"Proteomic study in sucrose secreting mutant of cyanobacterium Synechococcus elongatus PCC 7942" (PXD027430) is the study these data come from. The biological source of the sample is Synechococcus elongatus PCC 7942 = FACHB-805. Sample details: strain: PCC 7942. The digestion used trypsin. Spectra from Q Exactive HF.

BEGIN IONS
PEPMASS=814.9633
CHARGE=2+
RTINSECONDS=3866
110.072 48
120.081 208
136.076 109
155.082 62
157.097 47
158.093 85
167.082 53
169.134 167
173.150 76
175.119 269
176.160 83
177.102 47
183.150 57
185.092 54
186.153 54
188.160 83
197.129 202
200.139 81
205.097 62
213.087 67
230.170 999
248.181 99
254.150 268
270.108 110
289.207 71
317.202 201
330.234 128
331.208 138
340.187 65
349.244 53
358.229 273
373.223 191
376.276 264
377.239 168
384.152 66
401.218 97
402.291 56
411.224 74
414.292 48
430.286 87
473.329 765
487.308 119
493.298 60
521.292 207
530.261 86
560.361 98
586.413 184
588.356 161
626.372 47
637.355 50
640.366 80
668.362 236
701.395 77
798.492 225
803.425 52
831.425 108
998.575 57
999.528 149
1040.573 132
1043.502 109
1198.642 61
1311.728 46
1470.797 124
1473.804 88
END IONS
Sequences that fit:
#1 (+229.16)-QYFYPDLPK(+229.16) - 90%
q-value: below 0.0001 | Order not fixed by the main ion series: P5-D6
Annotated peaks: 120.081 -> Imm-F | 136.076 -> Imm-Y | 230.170 -> cleaved tag | 330.234 -> a1 | 358.229 -> b1 | 376.276 -> y1 | 473.329 -> y2 | 493.298 -> a2 | 521.292 -> b2 | 586.413 -> y3 | 640.366 -> a3 | 668.362 -> b3 | 798.492 -> y5 | 803.425 -> a4 | 831.425 -> b4 | 1043.502 -> b6
Another precursor seems to contribute: (+229.16)-SLGTPIEAVAEGVR (2+), giving 175.119 -> y1 | 331.208 -> y3 | 430.286 -> b2 | 487.308 -> b3 | 588.356 -> b4 | 701.395 -> y7 | 998.575 -> b8 | 1040.573 -> y10 | 1198.642 -> y12 | 1311.728 -> y13